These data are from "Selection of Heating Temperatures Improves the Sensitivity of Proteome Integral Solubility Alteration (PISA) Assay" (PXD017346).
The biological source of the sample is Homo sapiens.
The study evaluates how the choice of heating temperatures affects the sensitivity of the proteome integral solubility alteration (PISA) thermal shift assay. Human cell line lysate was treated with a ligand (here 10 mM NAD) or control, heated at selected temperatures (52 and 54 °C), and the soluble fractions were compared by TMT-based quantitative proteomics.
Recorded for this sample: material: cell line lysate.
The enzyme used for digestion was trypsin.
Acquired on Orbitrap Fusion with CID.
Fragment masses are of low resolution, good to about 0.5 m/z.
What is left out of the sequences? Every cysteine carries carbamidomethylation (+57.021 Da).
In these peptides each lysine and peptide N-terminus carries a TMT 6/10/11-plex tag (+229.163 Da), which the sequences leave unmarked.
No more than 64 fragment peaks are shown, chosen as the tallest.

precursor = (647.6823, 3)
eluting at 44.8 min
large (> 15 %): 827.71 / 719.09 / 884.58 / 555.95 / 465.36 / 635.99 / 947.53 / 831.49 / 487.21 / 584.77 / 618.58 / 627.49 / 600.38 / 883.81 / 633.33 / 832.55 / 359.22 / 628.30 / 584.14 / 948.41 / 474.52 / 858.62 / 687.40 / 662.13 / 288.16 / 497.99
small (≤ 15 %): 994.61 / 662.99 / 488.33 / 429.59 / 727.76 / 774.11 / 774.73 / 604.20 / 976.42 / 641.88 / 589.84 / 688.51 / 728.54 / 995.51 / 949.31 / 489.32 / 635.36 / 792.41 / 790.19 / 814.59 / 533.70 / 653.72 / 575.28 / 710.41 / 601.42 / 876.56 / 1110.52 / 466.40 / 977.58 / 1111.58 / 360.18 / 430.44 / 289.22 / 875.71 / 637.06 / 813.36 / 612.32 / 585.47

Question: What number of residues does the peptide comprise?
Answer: It contains 16 residues.

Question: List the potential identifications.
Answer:
* LMSDLSAYGSSIQALR | very strong

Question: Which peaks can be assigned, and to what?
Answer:
y2 288.16
y3 359.22
y3+i 360.18
y4 487.21
y4+i 488.33
y9^2 497.99
b8^2 555.95
b9-18^2 575.28
b9^2 584.77
y5 600.38
y5+i 601.42
y12^2 633.33
precursor-18^3 641.88
y6 687.40
y6+i 688.51
b12-18^2 719.09
b12^2 727.76
b14^2 827.71
y8 831.49
y8+i 832.55
b6 876.56
b15^2 883.81
b7 947.53
b7+i 948.41
y9 994.61
y9+i 995.51
b8 1110.52

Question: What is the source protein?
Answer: Spectrin alpha chain, non-erythrocytic 1 (SPTAN1, Q13813), residues 935 to 950.

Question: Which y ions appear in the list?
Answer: y2, y3, y4, y5, y6, y8, y9 and y12.